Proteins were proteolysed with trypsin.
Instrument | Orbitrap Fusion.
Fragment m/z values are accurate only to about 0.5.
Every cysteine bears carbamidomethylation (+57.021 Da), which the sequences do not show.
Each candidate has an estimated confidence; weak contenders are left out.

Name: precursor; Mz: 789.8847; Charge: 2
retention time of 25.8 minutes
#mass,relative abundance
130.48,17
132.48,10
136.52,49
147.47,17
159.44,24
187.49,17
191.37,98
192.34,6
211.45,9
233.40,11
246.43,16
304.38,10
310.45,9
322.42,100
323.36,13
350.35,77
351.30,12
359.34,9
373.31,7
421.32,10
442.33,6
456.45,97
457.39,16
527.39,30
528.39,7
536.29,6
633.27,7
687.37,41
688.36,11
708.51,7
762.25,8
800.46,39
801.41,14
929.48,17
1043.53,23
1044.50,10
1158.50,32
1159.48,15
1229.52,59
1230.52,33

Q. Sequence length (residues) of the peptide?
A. Its length is 13 residues.

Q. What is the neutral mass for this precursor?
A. Neutral mass = 2 × (m/z − 1.00728) = 1577.755 Da.

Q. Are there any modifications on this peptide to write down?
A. No reportable modification.

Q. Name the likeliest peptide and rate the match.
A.
#1 YWADNELCAPLVK: 0.99

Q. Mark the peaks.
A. 246.43 (y2), 322.42 (a2), 350.35 (b2), 351.30 (b2 M+1), 359.34 (y3), 421.32 (b3), 456.45 (y4), 457.39 (y4 M+1), 527.39 (y5), 528.39 (y5 M+1), 536.29 (b4), 633.27 (b5-17), 687.37 (y6), 688.36 (y6 M+1), 708.51 (y12^2), 762.25 (b6-17), 800.46 (y7), 801.41 (y7 M+1), 929.48 (y8), 1043.53 (y9), 1044.50 (y9 M+1), 1158.50 (y10), 1159.48 (y10 M+1), 1229.52 (y11), 1230.52 (y11 M+1)

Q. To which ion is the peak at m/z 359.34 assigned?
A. m/z 359.34 is due to y3, that is, the last 3 residues (LVK), charge 1+.

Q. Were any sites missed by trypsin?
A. There are none.